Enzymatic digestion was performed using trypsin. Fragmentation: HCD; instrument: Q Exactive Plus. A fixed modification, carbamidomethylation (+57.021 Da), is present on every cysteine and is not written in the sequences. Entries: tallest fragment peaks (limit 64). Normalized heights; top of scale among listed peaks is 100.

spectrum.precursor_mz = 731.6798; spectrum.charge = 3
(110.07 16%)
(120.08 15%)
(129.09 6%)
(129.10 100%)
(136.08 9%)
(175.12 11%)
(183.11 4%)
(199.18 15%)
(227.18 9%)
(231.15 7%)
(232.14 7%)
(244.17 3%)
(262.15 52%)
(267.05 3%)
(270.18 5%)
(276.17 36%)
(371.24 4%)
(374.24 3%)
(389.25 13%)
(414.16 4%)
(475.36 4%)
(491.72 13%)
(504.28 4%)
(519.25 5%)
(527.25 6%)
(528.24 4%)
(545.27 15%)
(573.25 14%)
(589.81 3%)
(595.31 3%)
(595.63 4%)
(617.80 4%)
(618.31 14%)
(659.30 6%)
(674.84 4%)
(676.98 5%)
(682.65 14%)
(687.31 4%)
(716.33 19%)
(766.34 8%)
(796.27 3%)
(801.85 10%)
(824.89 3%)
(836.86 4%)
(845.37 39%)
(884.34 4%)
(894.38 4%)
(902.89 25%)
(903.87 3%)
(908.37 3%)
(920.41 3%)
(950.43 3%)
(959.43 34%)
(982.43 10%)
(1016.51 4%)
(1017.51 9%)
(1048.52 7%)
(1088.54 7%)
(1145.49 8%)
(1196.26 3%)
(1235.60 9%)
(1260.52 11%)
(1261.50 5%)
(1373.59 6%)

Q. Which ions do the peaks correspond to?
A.
ion	m/z
y1	175.12
y2	262.15
y5	545.27
y6	659.30
y7	716.33
y8	845.37
y9	982.43
y9^2	491.72
y10	1145.49
y10^2	573.25
y11	1260.52
y12	1373.59
y12^2	687.31
y14^2	766.34
y15^2	801.85
y17^2	902.89
y18^2	959.43
y19^3	682.65
b2	276.17
b3	389.25
b4	504.28
b10	1048.52
b12^2	674.84
b15^2	824.89
y5-NH3	528.24
y16-NH3^2	836.86
y17-NH3^2	894.38
y18-H2O^2	950.43
b3-H2O	371.24
Imm-H	110.07
Imm-F	120.08
Imm-Y	136.08

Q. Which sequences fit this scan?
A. {"FKIDSAGTIDYHEGNPADSR": "almost certain, 99%"}